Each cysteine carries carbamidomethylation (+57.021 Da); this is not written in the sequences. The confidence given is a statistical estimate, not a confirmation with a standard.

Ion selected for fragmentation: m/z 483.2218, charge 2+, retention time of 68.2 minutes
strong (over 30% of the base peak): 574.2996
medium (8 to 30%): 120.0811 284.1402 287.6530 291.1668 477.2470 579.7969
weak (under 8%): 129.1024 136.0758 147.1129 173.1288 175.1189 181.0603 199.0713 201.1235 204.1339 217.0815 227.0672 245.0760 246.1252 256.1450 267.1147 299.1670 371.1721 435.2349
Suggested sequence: EDFPWSGK [99%]
Modifications: none
Intensity explained: 85%
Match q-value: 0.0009
Observed mass: 964.429 Da
Order not shown by the fragments: E1-D2
Peak identities:
imm F 120.0811
y1-18 129.1024
y1 147.1129
y2 204.1339
a2 217.0815
b2-18 227.0672
b2 245.0760
int PW-28 256.1450
int PW 284.1402
y5(2+) 287.6530
y3 291.1668
int PWS 371.1721
y4 477.2470
y5 574.2996

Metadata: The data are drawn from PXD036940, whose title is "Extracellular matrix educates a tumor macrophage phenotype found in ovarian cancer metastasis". Sampled organism(s): Homo sapiens. Experimental condition: clinical group: ovarian cancer metastasis; extract: ECM enrichment, urea solubilization, trypsin digest. For digestion, trypsin was used. Acquisition was done on Q Exactive.